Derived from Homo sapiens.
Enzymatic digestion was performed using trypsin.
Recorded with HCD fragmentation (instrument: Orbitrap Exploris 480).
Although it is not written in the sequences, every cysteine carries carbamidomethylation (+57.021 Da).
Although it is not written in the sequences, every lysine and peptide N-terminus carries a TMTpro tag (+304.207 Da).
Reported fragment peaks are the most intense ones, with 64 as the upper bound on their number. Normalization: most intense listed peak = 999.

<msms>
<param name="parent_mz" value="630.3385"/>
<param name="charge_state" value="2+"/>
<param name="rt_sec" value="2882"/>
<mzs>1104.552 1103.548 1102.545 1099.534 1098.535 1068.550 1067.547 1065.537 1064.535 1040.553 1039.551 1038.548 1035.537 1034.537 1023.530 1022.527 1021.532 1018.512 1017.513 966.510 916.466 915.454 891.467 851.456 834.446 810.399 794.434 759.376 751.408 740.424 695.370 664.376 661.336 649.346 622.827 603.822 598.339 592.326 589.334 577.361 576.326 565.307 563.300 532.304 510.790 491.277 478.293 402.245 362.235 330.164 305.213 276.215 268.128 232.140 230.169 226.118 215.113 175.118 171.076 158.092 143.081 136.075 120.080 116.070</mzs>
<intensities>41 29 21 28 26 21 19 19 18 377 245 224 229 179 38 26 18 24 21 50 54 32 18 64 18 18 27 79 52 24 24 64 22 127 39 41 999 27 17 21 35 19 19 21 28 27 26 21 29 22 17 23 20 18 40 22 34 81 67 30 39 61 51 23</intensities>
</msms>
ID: GM[+15.9949]SVYGLGR - 0.90
Modifications: oxidation on M2
Monoisotopic mass: 1258.6664 Da
Mass error: -3.2 ppm
Explained intensity: 39%
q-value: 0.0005
Explained peaks: y1 +R (175.118); y2 +G (232.140); y4 +GL (402.245); y5 +Y (565.307); y6 +V (664.376); y7 +S (751.408); b1 +G (362.235); b4 +M[+15.9949]SV (695.370); b6 +YG (915.454); y1-NH3 (158.092); y2-NH3 (215.113); y8-CH4SO (834.446); b3-CH4SO (532.304); b5-CH4SO (794.434); b6-CH4SO (851.456); b8-H2O (1067.547); p-CH4SO^2 (598.339); immonium Y (136.075); tag ion (305.213); b8-H2O isotope (1068.550)